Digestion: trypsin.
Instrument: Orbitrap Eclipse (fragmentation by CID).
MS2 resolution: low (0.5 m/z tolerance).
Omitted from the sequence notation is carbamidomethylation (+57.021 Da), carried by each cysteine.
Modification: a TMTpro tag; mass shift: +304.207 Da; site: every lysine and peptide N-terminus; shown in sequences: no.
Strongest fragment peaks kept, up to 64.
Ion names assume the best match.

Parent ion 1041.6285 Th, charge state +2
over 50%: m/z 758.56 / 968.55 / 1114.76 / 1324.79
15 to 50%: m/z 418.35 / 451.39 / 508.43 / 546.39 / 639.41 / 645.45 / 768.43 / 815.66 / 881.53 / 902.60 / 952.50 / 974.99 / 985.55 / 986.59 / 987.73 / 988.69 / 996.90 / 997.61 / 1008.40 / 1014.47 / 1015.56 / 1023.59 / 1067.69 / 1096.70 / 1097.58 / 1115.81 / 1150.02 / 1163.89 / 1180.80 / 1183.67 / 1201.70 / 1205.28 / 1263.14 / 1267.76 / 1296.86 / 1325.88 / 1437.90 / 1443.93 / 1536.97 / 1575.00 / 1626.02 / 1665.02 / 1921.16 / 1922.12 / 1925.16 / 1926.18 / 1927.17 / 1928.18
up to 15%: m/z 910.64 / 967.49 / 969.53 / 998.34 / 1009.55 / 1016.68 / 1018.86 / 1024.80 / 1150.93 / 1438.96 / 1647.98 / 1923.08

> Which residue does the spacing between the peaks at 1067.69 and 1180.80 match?
The gap comes to 113.11. The residue that fits is leucine or isoleucine (L/I), residue mass 113.08.

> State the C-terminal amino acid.
Lysine, symbol K.

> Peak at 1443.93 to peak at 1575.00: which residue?
The residue matching the gap of 131.07 is methionine (M), residue mass 131.04.

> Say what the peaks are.
451.39: y1 +K
508.43: y2 +G
639.41: y3 +M
768.43: y4 +E
881.53: y5 +L
968.55: y6 +S
1067.69: y7 +V
1180.80: y8 +L
1267.76: y9 +S
1324.79: y10 +G
1437.90: y11 +L
1536.97: y12 +V
1665.02: y13 +Q
418.35: b1 +I
546.39: b2 +Q
645.45: b3 +V
758.56: b4 +L
815.66: b5 +G
902.60: b6 +S
1015.56: b7 +L
1114.76: b8 +V
1201.70: b9 +S
1443.93: b11 +LE
1575.00: b12 +M
1647.98: y13-NH3
997.61: b7-H2O
1096.70: b8-H2O
1296.86: b10-H2O
987.73: a7
969.53: y6 isotope
1016.68: b7 isotope
1115.81: b8 isotope
1325.88: y10 isotope
1438.96: y11 isotope

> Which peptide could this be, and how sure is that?
IQVLGSLVSLEMGK
Conf.: 99%

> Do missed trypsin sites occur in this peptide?
None were missed.

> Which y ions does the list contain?
y1, y2, y3, y4, y5, y6, y7, y8, y9, y10, y11, y12 and y13.

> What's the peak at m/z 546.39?
Peak at m/z 546.39, assigned b2: the first 2 residues (IQ), charge 1+.